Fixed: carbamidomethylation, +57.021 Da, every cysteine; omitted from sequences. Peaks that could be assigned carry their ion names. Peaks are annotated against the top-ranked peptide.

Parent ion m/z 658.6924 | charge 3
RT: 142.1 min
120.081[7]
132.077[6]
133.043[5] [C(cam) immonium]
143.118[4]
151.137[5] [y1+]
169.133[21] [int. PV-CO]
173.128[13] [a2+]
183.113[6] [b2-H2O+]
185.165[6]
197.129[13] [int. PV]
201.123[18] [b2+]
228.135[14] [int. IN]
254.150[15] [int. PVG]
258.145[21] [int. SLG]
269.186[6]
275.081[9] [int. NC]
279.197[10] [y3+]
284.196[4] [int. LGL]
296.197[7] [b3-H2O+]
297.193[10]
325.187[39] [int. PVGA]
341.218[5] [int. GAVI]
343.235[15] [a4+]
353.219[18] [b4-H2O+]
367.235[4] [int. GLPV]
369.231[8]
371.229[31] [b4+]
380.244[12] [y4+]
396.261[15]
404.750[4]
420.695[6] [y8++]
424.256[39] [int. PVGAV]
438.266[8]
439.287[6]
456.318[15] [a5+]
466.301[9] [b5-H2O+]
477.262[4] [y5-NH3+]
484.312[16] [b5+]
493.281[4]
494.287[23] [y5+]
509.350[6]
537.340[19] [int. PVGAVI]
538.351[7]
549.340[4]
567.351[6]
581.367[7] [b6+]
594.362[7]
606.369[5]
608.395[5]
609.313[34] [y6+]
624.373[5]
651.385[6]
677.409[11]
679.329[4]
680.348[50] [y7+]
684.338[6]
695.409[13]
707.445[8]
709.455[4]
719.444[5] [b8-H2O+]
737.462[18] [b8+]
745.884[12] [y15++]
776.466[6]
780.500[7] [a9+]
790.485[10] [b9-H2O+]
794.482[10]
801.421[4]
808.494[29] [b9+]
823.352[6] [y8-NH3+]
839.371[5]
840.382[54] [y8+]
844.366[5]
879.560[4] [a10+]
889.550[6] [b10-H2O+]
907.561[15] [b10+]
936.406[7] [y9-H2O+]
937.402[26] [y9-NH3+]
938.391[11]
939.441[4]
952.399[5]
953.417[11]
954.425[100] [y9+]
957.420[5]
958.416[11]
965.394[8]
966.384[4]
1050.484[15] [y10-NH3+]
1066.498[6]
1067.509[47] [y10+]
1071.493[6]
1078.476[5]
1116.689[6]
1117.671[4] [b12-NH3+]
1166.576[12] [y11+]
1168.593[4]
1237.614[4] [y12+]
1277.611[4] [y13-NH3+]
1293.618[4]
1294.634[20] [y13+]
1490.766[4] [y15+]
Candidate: ISLGLPVGAVINCADNTGAK(+4.03) - 99%
Bond coverage: 16 of 19 | From protein: Large ribosomal subunit protein uL14 (RPL23, P62829) | Organism: Homo sapiens | Precursor neutral mass: 1973.055 Da | Order taken from the database: I1-S2, L3-G4, G18-A19

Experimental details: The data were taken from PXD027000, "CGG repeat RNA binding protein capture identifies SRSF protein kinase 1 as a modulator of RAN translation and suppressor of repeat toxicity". Source organism: Homo sapiens. Triplex SILAC HEK293T, PP7-tagged RNA baits captured with PCP-3xFLAG on M2 FLAG beads; on-bead DTT reduction and trypsin digestion; 50 cm PepMap C18 nano-LC, 180 min gradient; Orbitrap Fusion. Recorded for this sample: strain: HEK293T; material: cells; extract: FLAG pull-down of PP7-tagged RNA. enzyme=trypsin. Recorded with HCD fragmentation (instrument: Orbitrap Fusion).